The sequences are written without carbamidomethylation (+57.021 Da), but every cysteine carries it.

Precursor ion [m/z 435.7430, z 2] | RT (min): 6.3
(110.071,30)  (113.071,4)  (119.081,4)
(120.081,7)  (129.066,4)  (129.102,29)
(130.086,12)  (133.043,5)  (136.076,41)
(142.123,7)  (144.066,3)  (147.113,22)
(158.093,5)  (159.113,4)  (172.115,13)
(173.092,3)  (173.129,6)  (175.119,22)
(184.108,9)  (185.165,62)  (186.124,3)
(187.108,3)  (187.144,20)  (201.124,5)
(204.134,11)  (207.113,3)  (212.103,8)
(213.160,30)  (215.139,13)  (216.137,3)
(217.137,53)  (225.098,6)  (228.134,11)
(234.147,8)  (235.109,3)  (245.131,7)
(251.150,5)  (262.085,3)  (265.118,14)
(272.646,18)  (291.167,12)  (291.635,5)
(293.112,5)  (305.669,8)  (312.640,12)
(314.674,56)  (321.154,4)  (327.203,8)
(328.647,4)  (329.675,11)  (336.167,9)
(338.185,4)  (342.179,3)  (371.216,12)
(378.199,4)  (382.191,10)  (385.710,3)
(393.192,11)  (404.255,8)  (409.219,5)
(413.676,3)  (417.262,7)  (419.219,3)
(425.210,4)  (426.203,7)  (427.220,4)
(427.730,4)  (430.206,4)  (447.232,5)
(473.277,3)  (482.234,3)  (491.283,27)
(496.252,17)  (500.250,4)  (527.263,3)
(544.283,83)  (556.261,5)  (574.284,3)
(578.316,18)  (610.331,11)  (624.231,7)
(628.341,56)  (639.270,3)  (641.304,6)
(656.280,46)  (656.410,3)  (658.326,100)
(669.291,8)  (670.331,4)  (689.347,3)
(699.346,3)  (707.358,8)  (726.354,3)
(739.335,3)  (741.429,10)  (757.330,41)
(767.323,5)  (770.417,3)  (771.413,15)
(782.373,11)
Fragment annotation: y6 = 658.326, y5 = 544.283, a2 = 185.165, b2 = 213.160, y1 = 175.119, y5(2+) = 272.646, y7 = 771.413, b3 = 327.203, y6-17 = 641.304, y4 = 447.232, y1-17 = 158.093, y4-17 = 430.206, y6-17(2+) = 321.154, y5-17 = 527.263
Assignment: VLNPNTGR (strong)
Theoretical neutral mass: 869.4719 Da
Bonds covered: 5 of 7
Observed mass: 869.471 Da
Apparently also in the isolation window: MIHSLSGK, charge 2, m/z 436.73; its peaks: y1 = 147.113, y2 = 204.134, b2 = 245.131, y3 = 291.167, b3 = 382.191, y5 = 491.283, y6 = 628.341, y7 = 741.429

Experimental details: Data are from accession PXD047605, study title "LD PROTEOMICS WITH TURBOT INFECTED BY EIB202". The sample was taken from Scophthalmus maximus. Experimental condition: material: liver lipid droplets; time: 48 hours post-injection; treatment: PBS injection (control). Protein digestion was performed with trypsin. Spectra were recorded on Q Exactive HF using HCD fragmentation.